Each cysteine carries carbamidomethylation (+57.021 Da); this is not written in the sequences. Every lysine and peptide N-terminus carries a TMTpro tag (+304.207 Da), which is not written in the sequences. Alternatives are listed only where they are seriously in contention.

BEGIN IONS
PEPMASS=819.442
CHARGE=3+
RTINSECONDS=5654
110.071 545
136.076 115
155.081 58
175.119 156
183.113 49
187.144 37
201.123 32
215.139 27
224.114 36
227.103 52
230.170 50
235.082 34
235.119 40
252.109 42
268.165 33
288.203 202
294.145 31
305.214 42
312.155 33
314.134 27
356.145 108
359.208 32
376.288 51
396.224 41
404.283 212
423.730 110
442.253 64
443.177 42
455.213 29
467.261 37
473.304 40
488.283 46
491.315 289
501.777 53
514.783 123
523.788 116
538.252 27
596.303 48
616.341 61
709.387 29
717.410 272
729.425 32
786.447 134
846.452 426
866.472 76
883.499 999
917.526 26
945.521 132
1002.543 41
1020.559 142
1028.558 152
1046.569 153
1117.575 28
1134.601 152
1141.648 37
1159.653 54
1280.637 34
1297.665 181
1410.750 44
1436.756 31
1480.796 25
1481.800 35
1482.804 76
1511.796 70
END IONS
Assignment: VSPEEVTIYNHPGIQAELR 99%
Mods: only the fixed ones
Theoretical neutral mass: 2455.3032 Da
Matched intensity: 89%
Cleavages seen: 16 of 18
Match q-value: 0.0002
Protein's organism: Homo sapiens
Assigned peaks: 883.50 = y8 | 110.07 = immonium H | 846.45 = b5 | 491.32 = b2 | 717.41 = b4 | 404.28 = b1 | 288.20 = y2 | 1297.67 = y11 | 175.12 = y1 | 1046.57 = b7 | 1028.56 = b7-H2O | 1134.60 = y10 | 1020.56 = y9 | 786.45 = y7 | 945.52 = b6 | 136.08 = immonium Y | 356.15 = internal PEE | 866.47 = y8-NH3 | 1511.80 = y13 | 442.25 = y8 2+ | 616.34 = y5 | 155.08 = internal PG | 1159.65 = b8 | 501.78 = y9-H2O 2+ | 227.10 = internal PE | 376.29 = a1 | 183.11 = internal VT-H2O | 596.30 = internal PGIQAE | 488.28 = y4 | 1410.75 = y12 | 443.18 = internal SPEE | 252.11 = internal NH | 305.21 = cleaved tag | 396.22 = internal PGIQ | 1002.54 = y9-H2O | 235.12 = internal HP | 473.30 = b2-H2O | 187.14 = internal TI-CO | 1141.65 = b8-H2O | 467.26 = internal PGIQA | 224.11 = internal NH-CO | 1280.64 = y11-NH3 | 268.17 = internal PGI | 729.43 = y6 | 201.12 = internal VT | 1436.76 = b10 | 455.21 = internal PEEV | 1117.58 = y10-NH3 | 215.14 = internal TI | 314.13 = internal SPE | 917.53 = a6

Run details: Source organism: Homo sapiens. The protease here was trypsin. Recorded with HCD fragmentation (instrument: Orbitrap Exploris 480).